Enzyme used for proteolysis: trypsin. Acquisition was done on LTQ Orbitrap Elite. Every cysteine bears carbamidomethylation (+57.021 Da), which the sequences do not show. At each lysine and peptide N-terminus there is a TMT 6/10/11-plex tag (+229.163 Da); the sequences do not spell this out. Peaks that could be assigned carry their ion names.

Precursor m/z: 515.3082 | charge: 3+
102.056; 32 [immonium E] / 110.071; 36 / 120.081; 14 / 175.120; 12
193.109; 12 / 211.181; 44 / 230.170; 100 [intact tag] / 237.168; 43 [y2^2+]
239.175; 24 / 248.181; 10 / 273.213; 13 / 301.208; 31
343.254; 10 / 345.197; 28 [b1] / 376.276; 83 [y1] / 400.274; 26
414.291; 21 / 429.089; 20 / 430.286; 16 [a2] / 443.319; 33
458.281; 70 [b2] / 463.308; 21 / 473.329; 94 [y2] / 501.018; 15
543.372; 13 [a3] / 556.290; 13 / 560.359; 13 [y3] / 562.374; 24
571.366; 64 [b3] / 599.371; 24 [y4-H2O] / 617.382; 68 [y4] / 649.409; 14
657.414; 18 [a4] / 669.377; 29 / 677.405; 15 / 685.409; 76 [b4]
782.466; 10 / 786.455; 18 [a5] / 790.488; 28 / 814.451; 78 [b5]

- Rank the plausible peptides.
  * DLLNELGSPK [near certain]

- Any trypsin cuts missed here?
  No site was missed.

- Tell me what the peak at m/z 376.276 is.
  m/z 376.276 is assigned as y1, that is, the last residue (K), charge 1+.

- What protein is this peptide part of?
  WD repeat domain 11 (Wdr11, A0A8I6ACB1), residues 1209 to 1218 (shared; other genes: 1).